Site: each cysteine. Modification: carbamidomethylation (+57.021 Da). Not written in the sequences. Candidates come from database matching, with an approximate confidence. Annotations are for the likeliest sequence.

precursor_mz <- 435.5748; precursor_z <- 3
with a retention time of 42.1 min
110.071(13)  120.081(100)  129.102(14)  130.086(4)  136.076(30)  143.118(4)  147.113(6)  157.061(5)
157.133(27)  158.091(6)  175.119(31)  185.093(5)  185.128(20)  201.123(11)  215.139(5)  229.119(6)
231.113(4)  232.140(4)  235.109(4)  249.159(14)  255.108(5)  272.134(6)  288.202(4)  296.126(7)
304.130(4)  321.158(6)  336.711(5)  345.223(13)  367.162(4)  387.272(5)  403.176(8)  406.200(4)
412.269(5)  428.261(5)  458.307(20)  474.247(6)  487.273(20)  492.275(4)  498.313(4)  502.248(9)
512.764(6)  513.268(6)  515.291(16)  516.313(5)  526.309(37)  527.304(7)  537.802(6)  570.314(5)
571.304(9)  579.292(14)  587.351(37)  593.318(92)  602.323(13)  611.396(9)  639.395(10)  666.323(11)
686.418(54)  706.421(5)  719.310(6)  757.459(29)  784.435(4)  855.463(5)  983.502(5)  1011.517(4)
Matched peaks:
mz,ion
175.119,y1 +R
232.140,y2 +G
345.223,y3 +L
579.292,y5 +SM(ox)
666.323,y6 +S
412.269,b4
526.309,b5 +N
639.395,b6 +I
158.091,y1-NH3
428.261,y4-CH4SO
474.247,y4-H2O
515.291,y5-CH4SO
602.323,y6-CH4SO
498.313,a5
611.396,a6
First choice: GRVVNISSM(ox)LGR (very strong, 99%)
Mods: oxidation on M9
Precursor error: -0.4 ppm
Explained intensity: 22%
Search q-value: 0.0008

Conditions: The study's record names Homo sapiens and Mus musculus. Conditions of this sample: strain: C57BL/6; material: cerebellum; genotype: wild type; extract: whole tissue lysate (8 M urea); method: Orbitrap Exploris 480. Proteins were digested with trypsin. Peptides were fragmented with HCD.